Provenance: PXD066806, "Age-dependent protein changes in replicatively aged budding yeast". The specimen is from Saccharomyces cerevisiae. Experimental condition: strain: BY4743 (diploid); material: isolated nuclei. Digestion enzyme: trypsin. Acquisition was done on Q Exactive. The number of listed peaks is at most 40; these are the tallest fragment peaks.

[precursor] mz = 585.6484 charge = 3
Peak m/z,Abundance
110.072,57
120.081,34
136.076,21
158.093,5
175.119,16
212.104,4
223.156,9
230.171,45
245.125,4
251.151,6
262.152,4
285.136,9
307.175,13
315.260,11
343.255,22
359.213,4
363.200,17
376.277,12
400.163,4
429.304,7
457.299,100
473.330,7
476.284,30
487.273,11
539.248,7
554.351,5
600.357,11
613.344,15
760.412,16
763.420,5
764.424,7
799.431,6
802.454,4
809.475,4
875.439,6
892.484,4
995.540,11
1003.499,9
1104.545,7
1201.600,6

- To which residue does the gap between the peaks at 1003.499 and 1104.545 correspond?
  The spacing comes out at 101.046. That corresponds to threonine (T), residue mass 101.048.

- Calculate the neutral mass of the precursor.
  By the relation M = (m/z − 1.00728) × 3, M is 1753.923 Da.

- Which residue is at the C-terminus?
  R = arginine.

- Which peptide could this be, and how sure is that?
  (tmt)-INPPTGADFHITSR, 99%

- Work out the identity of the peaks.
  110.072 imm H, 120.081 imm F, 158.093 y1-NH3+, 175.119 y1+, 212.104 int NP, 223.156 int HI-CO, 230.171 whole tag, 245.125 y2-NH3+, 251.151 int HI, 262.152 y2+, 285.136 int FH, 307.175 y5++, 315.260 a1+, 343.255 b1+, 363.200 y3+, 400.163 int DFH, 429.304 a2+, 457.299 b2+, 476.284 y4+, 539.248 int PPTGAD, 554.351 b3+, 613.344 y5+, 760.412 y6+, 809.475 b6+, 875.439 y7+, 995.540 b8+, 1003.499 y9+, 1104.545 y10+, 1201.600 y11+

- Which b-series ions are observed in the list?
  b1, b2, b3, b6 and b8.